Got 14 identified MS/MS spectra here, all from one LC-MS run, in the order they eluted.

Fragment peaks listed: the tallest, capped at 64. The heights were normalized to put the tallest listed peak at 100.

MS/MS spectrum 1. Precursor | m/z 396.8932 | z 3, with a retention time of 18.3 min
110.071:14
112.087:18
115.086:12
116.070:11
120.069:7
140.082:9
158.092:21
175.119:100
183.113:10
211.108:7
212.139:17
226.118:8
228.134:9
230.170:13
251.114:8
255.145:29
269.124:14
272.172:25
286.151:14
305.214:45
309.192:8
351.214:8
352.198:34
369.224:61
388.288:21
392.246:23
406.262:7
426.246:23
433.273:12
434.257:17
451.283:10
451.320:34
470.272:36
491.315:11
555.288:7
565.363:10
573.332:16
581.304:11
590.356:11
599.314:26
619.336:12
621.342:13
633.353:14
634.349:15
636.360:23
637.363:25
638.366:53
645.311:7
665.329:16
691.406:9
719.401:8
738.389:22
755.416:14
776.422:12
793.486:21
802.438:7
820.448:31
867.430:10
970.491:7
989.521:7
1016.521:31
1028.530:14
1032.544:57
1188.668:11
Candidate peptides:
1. [+304.2071]-ERETPPR - high
Error: -0.5 ppm | Intensity explained: 48% | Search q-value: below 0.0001 | Order not shown by the fragments: none
Marked peaks: [(112.087, "R-17 immonium"), (158.092, "y1-17"), (175.119, "y1"), (255.145, "y2-17"), (272.172, "y2"), (286.151, "int. RE"), (305.214, "tag ion"), (351.214, "y3-18"), (352.198, "y3-17"), (369.224, "y3"), (406.262, "a1"), (434.257, "b1"), (470.272, "y4"), (573.332, "b2-17"), (581.304, "y5-18"), (590.356, "b2"), (599.314, "y5"), (691.406, "a3"), (719.401, "b3"), (738.389, "y6-17"), (755.416, "y6"), (802.438, "b4-18"), (820.448, "b4"), (1188.668, "prec")]

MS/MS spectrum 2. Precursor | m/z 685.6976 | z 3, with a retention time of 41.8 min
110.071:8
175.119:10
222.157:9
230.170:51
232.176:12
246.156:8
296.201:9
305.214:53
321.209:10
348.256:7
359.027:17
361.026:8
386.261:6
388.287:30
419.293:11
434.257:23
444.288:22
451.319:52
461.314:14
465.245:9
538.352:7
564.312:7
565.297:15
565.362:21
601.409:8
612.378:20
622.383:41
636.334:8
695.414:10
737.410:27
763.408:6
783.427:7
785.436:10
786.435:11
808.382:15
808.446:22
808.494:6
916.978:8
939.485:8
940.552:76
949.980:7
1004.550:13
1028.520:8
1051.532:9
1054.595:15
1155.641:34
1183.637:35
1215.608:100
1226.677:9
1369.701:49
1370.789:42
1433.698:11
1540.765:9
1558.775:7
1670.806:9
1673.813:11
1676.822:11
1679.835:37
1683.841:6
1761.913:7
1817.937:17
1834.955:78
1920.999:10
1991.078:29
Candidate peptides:
1. [+304.2071]-RPAM[+15.9949]LDNEADGNK[+304.2071] - high
Error: -0.1 ppm | Intensity explained: 38% | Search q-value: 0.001 | Order not shown by the fragments: P2-D6, N7-E8
Marked peaks: [(305.214, "tag ion"), (451.319, "y1"), (461.314, "b1"), (565.362, "y2"), (601.409, "a3"), (612.378, "b3-17"), (622.383, "y3"), (737.410, "y4"), (808.446, "y5"), (940.552, "b6-64"), (1004.550, "b6"), (1051.532, "y7"), (1054.595, "b7-64"), (1183.637, "b8-64"), (1369.701, "b10-64"), (1433.698, "b10"), (1540.765, "b12-64")]

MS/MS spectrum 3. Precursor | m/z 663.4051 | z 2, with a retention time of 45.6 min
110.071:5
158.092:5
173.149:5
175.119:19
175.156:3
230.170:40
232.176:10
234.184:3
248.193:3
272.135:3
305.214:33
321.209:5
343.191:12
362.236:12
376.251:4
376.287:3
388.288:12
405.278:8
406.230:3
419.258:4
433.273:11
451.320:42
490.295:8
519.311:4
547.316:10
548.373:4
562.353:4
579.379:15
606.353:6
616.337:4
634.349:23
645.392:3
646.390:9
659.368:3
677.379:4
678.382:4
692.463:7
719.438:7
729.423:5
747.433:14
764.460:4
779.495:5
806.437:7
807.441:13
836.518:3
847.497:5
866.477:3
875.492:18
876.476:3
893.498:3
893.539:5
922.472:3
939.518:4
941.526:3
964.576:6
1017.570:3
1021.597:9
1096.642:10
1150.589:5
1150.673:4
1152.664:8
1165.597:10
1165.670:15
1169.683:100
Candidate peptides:
1. [+304.2071]-GAGGSLQK[+304.2071] - high
Error: -0.3 ppm | Intensity explained: 40% | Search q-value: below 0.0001 | Order not shown by the fragments: none
Marked peaks: [(305.214, "tag ion"), (362.236, "b1"), (405.278, "a2"), (433.273, "b2"), (451.320, "y1"), (490.295, "b3"), (547.316, "b4"), (562.353, "y2-17"), (579.379, "y2"), (606.353, "a5"), (616.337, "b5-18"), (634.349, "b5"), (692.463, "y3"), (719.438, "a6"), (729.423, "b6-18"), (747.433, "b6"), (779.495, "y4"), (836.518, "y5"), (847.497, "a7"), (875.492, "b7"), (893.539, "y6"), (964.576, "y7")]

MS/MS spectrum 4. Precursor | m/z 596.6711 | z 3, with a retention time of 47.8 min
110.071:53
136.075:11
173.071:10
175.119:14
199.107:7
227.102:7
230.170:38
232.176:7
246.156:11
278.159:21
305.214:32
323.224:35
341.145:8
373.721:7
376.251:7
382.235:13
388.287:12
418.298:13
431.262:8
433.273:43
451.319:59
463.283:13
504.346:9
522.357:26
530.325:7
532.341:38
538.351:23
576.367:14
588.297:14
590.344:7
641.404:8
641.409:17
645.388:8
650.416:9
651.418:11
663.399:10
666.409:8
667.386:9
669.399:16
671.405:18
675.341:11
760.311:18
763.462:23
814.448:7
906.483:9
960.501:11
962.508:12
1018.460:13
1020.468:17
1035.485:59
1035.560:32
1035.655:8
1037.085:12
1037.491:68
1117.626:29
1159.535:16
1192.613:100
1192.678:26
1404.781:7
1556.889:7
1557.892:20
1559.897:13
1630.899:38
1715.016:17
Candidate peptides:
1. [+304.2071]-ASLSSSSTPQSK[+304.2071] - high
Error: -0.4 ppm | Intensity explained: 18% | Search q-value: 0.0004 | Order not shown by the fragments: S5-T8
Marked peaks: [(305.214, "tag ion"), (373.721, "y4-17^2"), (376.251, "b1"), (382.235, "y4^2"), (451.319, "y1"), (463.283, "b2"), (538.351, "y2"), (576.367, "b3"), (645.388, "b4-18"), (663.399, "b4"), (666.409, "y3"), (763.462, "y4"), (906.483, "b7-18")]

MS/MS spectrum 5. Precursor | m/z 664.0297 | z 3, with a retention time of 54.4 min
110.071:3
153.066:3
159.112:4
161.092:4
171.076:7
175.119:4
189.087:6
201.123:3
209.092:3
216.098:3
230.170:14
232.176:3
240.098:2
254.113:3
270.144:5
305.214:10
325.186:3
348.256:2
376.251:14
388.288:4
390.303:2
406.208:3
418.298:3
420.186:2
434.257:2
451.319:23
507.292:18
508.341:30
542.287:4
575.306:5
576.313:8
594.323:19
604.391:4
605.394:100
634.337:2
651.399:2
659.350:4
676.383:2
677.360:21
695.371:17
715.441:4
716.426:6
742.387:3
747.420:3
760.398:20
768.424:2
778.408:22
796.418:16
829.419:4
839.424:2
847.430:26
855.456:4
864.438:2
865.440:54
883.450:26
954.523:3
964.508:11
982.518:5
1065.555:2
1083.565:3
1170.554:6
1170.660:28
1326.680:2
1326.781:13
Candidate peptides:
1. [+304.2071]-AMSTTSVTSSQPGK[+304.2071] - high
Error: -1.3 ppm | Intensity explained: 70% | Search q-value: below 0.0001 | Order not shown by the fragments: S9-Q11
Marked peaks: [(161.092, "int. ST-28"), (171.076, "int. ST-18"), (189.087, "int. ST"), (201.123, "int. VT"), (216.098, "int. SQ"), (305.214, "tag ion"), (348.256, "a1"), (376.251, "b1"), (451.319, "y1"), (507.292, "b2"), (508.341, "y2"), (576.313, "b3-18"), (594.323, "b3"), (605.394, "y3"), (677.360, "b4-18"), (695.371, "b4"), (715.441, "y4-18"), (716.426, "y4-17"), (768.424, "a5"), (778.408, "b5-18"), (796.418, "b5"), (855.456, "a6"), (865.440, "b6-18"), (883.450, "b6"), (954.523, "a7"), (964.508, "b7-18"), (982.518, "b7"), (1065.555, "b8-18"), (1083.565, "b8")]

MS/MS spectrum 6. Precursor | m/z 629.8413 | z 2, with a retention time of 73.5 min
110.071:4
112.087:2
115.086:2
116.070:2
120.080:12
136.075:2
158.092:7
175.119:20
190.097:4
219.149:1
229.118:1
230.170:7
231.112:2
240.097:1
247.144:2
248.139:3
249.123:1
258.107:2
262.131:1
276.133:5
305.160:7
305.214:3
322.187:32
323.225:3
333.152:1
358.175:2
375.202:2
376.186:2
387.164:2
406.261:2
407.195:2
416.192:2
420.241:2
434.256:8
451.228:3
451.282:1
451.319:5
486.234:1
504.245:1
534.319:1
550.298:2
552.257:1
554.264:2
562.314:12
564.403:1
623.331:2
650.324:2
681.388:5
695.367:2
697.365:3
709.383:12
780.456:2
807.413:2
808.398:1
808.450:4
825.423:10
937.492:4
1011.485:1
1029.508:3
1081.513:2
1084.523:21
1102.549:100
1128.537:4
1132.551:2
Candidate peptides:
1. [+304.2071]-EQFVEFR - high
Error: +0.2 ppm | Intensity explained: 48% | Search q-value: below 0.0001 | Order not shown by the fragments: none
Marked peaks: [(112.087, "R-17 immonium"), (120.080, "F immonium"), (158.092, "y1-17"), (175.119, "y1"), (219.149, "int. FV-28"), (229.118, "int. VE"), (247.144, "int. FV"), (248.139, "int. QF-28"), (276.133, "int. QF"), (305.160, "y2-17"), (305.214, "tag ion"), (322.187, "y2"), (358.175, "int. FVE-18"), (375.202, "int. QFV"), (376.186, "int. FVE"), (406.261, "a1"), (434.256, "b1"), (451.228, "y3"), (504.245, "int. QFVE"), (534.319, "a2"), (550.298, "y4"), (562.314, "b2"), (681.388, "a3"), (697.365, "y5"), (709.383, "b3"), (780.456, "a4"), (807.413, "y6-18"), (808.398, "y6-17"), (808.450, "b4"), (825.423, "y6"), (937.492, "b5")]

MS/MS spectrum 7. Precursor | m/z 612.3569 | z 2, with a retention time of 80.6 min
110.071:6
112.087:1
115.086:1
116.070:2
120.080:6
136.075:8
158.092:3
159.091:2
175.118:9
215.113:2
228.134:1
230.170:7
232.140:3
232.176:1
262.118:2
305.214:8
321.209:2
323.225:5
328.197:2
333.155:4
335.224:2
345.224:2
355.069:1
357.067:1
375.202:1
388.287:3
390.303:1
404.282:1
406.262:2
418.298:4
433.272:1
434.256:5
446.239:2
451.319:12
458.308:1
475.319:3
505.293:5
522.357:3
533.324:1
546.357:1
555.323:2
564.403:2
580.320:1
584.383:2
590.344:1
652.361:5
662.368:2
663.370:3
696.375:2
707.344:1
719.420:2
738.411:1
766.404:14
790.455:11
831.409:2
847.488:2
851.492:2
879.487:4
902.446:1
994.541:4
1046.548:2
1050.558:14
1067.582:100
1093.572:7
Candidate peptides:
1. [+304.2071]-EAFNIIGR - high
Error: -0.2 ppm | Intensity explained: 31% | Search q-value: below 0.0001 | Order not shown by the fragments: none
Marked peaks: [(112.087, "R-17 immonium"), (120.080, "F immonium"), (158.092, "y1-17"), (175.118, "y1"), (215.113, "y2-17"), (232.140, "y2"), (305.214, "tag ion"), (328.197, "y3-17"), (333.155, "int. AFN"), (345.224, "y3"), (375.202, "int. FNI"), (406.262, "a1"), (434.256, "b1"), (446.239, "int. AFNI"), (458.308, "y4"), (505.293, "b2"), (555.323, "y5-17"), (652.361, "b3"), (719.420, "y6"), (738.411, "a4"), (766.404, "b4"), (790.455, "y7"), (851.492, "a5"), (879.487, "b5")]

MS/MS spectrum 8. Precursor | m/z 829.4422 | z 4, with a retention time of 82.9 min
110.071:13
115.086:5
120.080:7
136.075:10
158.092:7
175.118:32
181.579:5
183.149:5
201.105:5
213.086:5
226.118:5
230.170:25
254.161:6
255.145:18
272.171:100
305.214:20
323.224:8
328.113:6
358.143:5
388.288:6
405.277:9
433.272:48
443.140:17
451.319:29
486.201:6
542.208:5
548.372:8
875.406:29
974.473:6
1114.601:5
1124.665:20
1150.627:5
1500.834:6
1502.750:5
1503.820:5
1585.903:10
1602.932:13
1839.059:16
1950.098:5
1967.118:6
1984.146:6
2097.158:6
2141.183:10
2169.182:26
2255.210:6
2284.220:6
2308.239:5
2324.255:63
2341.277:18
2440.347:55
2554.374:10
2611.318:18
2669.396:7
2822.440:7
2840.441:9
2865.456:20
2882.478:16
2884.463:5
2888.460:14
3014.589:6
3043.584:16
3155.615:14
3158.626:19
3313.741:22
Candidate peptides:
1. [+304.2071]-QPDDDVPMEQPRPPQRPITSLLVEPR - fairly high
Error: -0.5 ppm | Intensity explained: 63% | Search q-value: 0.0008 | Order not shown by the fragments: P2-D5, P7-E9, Q10-R12, P13-R16, P17-E24
Marked peaks: [(158.092, "y1-17"), (175.118, "y1"), (213.086, "int. PD"), (226.118, "int. QP"), (254.161, "y2-18"), (255.145, "y2-17"), (272.171, "y2"), (305.214, "tag ion"), (328.113, "int. PDD"), (358.143, "int. PME"), (405.277, "a1"), (433.272, "b1"), (443.140, "int. PDDD"), (486.201, "int. PMEQ"), (542.208, "int. PDDDV"), (875.406, "b5"), (974.473, "b6"), (1124.665, "y10"), (1585.903, "y14-17"), (1602.932, "y14"), (1839.059, "y16-17"), (1967.118, "y17-17"), (1984.146, "y17"), (2324.255, "y20-17"), (2341.277, "y20"), (2440.347, "y21"), (2865.456, "y25-17"), (2882.478, "y25"), (3043.584, "b24")]

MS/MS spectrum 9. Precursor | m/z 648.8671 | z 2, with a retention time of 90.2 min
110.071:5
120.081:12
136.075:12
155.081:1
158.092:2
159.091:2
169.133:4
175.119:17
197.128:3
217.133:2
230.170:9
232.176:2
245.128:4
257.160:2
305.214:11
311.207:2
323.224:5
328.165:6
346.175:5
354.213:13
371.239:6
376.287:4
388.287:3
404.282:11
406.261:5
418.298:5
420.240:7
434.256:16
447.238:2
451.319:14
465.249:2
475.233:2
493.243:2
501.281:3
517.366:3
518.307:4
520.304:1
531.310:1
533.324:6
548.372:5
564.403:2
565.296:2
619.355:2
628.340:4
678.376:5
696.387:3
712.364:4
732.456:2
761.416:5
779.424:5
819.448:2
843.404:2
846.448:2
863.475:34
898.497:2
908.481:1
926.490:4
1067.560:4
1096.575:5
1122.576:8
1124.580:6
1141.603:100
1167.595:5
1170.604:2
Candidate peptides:
1. [+304.2071]-EPFTFPVR - high
Error: -0.2 ppm | Intensity explained: 38% | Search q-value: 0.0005 | Order not shown by the fragments: P6-V7
Marked peaks: [(120.081, "F immonium"), (158.092, "y1-17"), (175.119, "y1"), (257.160, "y2-17"), (305.214, "tag ion"), (328.165, "int. PFT-18"), (346.175, "int. PFT"), (354.213, "y3-17"), (371.239, "y3"), (406.261, "a1"), (434.256, "b1"), (493.243, "int. PFTF"), (501.281, "y4-17"), (518.307, "y4"), (531.310, "b2"), (619.355, "y5"), (678.376, "b3"), (761.416, "b4-18"), (779.424, "b4"), (846.448, "y7-17"), (863.475, "y7"), (898.497, "a5"), (908.481, "b5-18"), (926.490, "b5")]

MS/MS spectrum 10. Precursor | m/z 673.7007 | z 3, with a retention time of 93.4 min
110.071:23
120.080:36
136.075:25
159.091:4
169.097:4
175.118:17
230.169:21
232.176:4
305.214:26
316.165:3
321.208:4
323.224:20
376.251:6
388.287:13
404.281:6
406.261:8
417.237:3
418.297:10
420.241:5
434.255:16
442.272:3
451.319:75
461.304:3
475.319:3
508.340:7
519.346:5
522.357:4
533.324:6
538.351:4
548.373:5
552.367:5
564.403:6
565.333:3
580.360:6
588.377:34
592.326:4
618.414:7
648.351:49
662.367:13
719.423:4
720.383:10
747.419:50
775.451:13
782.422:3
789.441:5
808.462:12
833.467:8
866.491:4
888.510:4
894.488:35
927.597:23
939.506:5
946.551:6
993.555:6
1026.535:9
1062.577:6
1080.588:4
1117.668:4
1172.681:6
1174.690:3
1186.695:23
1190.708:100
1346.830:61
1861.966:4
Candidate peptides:
1. [+304.2071]-EVDVFVSMGYHK[+304.2071] - high
Error: +0.5 ppm | Intensity explained: 48% | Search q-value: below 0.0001 | Order not shown by the fragments: G9-Y10
Marked peaks: [(110.071, "H immonium"), (120.080, "F immonium"), (136.075, "Y immonium"), (305.214, "tag ion"), (406.261, "a1"), (434.255, "b1"), (451.319, "y1"), (533.324, "b2"), (588.377, "y2"), (648.351, "b3"), (719.423, "a4"), (747.419, "b4"), (808.462, "y4"), (866.491, "a5"), (894.488, "b5"), (939.506, "y5"), (993.555, "b6"), (1026.535, "y6"), (1062.577, "b7-18"), (1080.588, "b7")]

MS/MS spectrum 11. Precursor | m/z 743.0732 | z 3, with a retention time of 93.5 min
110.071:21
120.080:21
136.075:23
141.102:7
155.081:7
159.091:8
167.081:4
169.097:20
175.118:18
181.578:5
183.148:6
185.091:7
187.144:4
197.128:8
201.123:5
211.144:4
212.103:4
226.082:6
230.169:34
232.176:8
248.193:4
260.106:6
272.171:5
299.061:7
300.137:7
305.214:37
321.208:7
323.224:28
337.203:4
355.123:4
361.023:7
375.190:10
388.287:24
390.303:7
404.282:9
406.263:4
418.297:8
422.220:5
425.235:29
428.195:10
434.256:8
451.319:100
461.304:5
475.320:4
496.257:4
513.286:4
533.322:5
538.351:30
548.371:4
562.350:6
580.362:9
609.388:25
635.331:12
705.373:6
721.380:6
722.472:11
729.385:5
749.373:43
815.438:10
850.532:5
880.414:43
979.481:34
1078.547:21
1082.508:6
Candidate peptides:
1. [+304.2071]-ESNNMVVPAMQLASK[+304.2071] - high
Error: -0.9 ppm | Intensity explained: 47% | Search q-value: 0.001 | Order not shown by the fragments: S2-N3, P8-M10
Marked peaks: [(300.137, "int. PAM"), (305.214, "tag ion"), (406.263, "a1"), (428.195, "int. PAMQ"), (434.256, "b1"), (451.319, "y1"), (538.351, "y2"), (609.388, "y3"), (635.331, "b3"), (721.380, "a4"), (722.472, "y4"), (749.373, "b4"), (850.532, "y5"), (880.414, "b5"), (979.481, "b6"), (1078.547, "b7")]

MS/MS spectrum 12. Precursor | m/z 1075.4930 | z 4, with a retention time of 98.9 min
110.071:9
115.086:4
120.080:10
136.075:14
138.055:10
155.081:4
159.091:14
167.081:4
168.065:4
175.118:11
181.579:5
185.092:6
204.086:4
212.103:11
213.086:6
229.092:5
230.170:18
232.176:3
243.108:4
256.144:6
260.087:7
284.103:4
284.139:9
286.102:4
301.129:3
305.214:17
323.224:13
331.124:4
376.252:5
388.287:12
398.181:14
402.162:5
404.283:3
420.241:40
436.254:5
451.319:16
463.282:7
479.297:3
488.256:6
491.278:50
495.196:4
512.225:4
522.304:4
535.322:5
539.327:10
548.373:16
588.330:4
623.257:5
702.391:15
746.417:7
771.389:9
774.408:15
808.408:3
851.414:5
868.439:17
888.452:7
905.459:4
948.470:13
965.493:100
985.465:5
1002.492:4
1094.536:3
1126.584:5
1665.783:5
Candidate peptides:
1. [+304.2071]-DAPWNNQPDPNWNNQFEGPWNNQHEPPPWGGAQR - fairly high
Error: -0.5 ppm | Intensity explained: 66% | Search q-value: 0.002 | Order not shown by the fragments: Q7-H24, P28-W29, G30-Q33
Marked peaks: [(110.071, "H immonium"), (120.080, "F immonium"), (155.081, "int. GP"), (159.091, "W immonium"), (175.118, "y1"), (185.092, "int. PD-28"), (212.103, "int. PN"), (213.086, "int. PD"), (229.092, "int. NN"), (243.108, "int. NQ"), (256.144, "int. PW-28"), (284.139, "int. PW"), (301.129, "int. WN"), (305.214, "tag ion"), (398.181, "int. PWN"), (420.241, "b1"), (463.282, "a2"), (488.256, "y5"), (491.278, "b2"), (512.225, "int. PWNN"), (588.330, "b3"), (746.417, "a4"), (771.389, "y7"), (774.408, "b4"), (851.414, "y8-17"), (868.439, "y8"), (888.452, "b5"), (948.470, "y9-17"), (965.493, "y9"), (985.465, "b6-17"), (1002.492, "b6"), (1094.536, "y10")]

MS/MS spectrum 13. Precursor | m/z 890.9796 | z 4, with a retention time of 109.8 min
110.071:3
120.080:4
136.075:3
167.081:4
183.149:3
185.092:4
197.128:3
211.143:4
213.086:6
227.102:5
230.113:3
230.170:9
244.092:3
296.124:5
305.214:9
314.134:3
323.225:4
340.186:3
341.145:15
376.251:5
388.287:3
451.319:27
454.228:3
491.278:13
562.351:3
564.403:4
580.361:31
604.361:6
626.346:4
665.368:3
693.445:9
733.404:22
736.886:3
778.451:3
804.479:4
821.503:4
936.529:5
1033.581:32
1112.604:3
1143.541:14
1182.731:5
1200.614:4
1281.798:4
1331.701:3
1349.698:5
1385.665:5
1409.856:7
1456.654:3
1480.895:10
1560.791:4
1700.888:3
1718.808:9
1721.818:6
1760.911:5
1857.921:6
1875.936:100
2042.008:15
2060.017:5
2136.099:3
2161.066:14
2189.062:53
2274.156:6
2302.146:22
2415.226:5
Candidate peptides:
1. [+304.2071]-ADLEPESFRPNLSDPSELLLPDQIEK[+304.2071] - high
Error: -0.4 ppm | Intensity explained: 79% | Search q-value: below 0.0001 | Order not shown by the fragments: P5-R9, P10-N11, L12-S13, P15-S16
Marked peaks: [(120.080, "F immonium"), (167.081, "int. PS-18"), (183.149, "int. LP-28"), (185.092, "int. PS"), (211.143, "int. LP"), (213.086, "int. DP"), (227.102, "int. EP"), (244.092, "int. DQ"), (296.124, "int. PES-18"), (305.214, "tag ion"), (314.134, "int. PES"), (340.186, "int. LEP"), (341.145, "int. PDQ"), (376.251, "b1"), (451.319, "y1"), (454.228, "int. LPDQ"), (491.278, "b2"), (562.351, "y2-18"), (580.361, "y2"), (604.361, "b3"), (693.445, "y3"), (733.404, "b4"), (804.479, "y4-17"), (821.503, "y4"), (936.529, "y5"), (1033.581, "y6"), (1349.698, "b9"), (1560.791, "b11"), (1760.911, "b13"), (1857.921, "b14-18"), (1875.936, "b14"), (2042.008, "b16-18"), (2060.017, "b16"), (2161.066, "a17"), (2189.062, "b17"), (2274.156, "a18"), (2302.146, "b18"), (2415.226, "b19")]

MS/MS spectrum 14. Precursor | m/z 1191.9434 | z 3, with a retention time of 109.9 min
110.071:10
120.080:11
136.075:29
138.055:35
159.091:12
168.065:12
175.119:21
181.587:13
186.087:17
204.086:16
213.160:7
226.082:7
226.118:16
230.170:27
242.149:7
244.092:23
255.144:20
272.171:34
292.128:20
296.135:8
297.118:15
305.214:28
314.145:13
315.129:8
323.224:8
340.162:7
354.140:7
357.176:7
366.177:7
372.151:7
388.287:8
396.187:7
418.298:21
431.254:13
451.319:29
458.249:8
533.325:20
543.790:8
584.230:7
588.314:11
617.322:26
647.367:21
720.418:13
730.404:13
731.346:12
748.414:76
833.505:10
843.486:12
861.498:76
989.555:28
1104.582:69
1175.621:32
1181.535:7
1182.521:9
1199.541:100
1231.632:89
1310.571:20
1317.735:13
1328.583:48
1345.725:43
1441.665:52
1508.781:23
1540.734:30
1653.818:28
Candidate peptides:
1. [+304.2071]-LDNTIQDAGLYQGQVLVIEPQNEDGTWPR - high
Error: +0.3 ppm | Intensity explained: 75% | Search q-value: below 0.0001 | Order not shown by the fragments: G9-L10, Q12-V15, P20-E23, D24-T26
Marked peaks: [(136.075, "Y immonium"), (159.091, "W immonium"), (175.119, "y1"), (186.087, "int. QG"), (213.160, "int. VL"), (226.118, "int. PQ"), (242.149, "int. IQ"), (244.092, "int. QD"), (255.144, "y2-17"), (272.171, "y2"), (292.128, "int. YQ"), (305.214, "tag ion"), (314.145, "int. QGQ"), (315.129, "int. QDA"), (340.162, "int. PQN"), (354.140, "int. QNE-18"), (357.176, "int. IQD"), (366.177, "y6^2"), (372.151, "int. QNE"), (418.298, "b1"), (458.249, "y3"), (533.325, "b2"), (584.230, "int. PQNED"), (647.367, "b3"), (720.418, "a4"), (730.404, "b4-18"), (731.346, "y6"), (748.414, "b4"), (833.505, "a5"), (843.486, "b5-18"), (861.498, "b5"), (989.555, "b6"), (1104.582, "b7"), (1175.621, "b8"), (1181.535, "y10-18"), (1182.521, "y10-17"), (1199.541, "y10"), (1310.571, "y11-18"), (1317.735, "a10"), (1328.583, "y11"), (1345.725, "b10"), (1441.665, "y12"), (1508.781, "b11"), (1540.734, "y13"), (1653.818, "y14")]

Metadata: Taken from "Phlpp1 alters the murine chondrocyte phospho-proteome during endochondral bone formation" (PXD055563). The sample under study is from Mus musculus. Experimental condition: material: chondrocytes; extract: total protein (unenriched); fraction: 09. Digested with trypsin. Note that the instrument was Orbitrap Fusion Lumos.